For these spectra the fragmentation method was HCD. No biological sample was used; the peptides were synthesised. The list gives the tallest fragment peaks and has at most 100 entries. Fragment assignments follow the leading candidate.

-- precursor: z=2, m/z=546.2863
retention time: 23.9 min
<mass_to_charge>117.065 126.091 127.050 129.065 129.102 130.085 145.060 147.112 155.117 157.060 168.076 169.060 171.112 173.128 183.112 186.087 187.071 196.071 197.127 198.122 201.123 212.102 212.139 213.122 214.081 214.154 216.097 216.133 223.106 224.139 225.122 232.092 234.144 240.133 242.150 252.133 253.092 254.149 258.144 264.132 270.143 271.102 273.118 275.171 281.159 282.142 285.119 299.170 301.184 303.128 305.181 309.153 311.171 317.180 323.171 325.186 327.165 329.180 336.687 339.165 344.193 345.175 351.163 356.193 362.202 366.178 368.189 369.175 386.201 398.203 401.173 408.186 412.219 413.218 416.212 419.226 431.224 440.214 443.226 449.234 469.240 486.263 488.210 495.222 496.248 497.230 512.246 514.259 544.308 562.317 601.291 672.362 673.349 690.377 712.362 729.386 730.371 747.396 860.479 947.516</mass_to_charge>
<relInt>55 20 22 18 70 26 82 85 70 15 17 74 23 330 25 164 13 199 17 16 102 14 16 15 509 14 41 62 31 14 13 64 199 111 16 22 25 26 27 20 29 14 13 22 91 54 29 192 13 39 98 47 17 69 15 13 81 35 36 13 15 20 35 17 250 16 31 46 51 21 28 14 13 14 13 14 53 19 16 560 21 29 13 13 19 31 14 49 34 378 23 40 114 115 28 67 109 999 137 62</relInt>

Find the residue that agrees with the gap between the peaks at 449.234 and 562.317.
Spacing 113.083 -> leucine or isoleucine (L/I), residue mass 113.084.

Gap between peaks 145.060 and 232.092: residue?
For a gap of 87.032, the match is serine (S), with residue mass 87.032.

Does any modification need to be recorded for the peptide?
No modification to report.

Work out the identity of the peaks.
117.07: a2, 127.05: b2-H2O, 129.07: int GA, 129.10: y1-H2O, 130.09: y1-NH3, 145.06: b2, 147.11: y1, 171.11: int LG, 173.13: int SL-CO, 183.11: int SL-H2O, 186.09: int GQ, 201.12: int SL, 214.08: b3-H2O, 214.15: int QI-CO, 216.10: int SGA, 216.13: y2-H2O, 232.09: b3, 234.14: y2, 240.13: int SLG-H2O, 242.15: int QI, 258.14: int SLG, 299.17: int LGQ, 303.13: int SGAS, 305.18: y3, 311.17: int QIS-H2O, 317.18: a4, 327.17: b4-H2O, 329.18: int QIS, 336.69: y7-H2O++, 344.19: y4-H2O, 345.18: b4, 362.20: y4, 386.20: int SLGQ, 431.22: y5-H2O, 449.23: y5, 512.25: b6-H2O, 544.31: y6-H2O, 562.32: y6, 672.36: y7-H2O, 673.35: y7-NH3, 690.38: y7, 712.36: b8-H2O, 729.39: y8-H2O, 730.37: b8, 747.40: y8, 860.48: y9, 947.52: y10

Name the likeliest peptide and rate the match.
  GSSLGQISGASK	firm, 99%

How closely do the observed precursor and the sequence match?
The theoretical value, m/z 546.2882, yields a relative error of -3.5 ppm.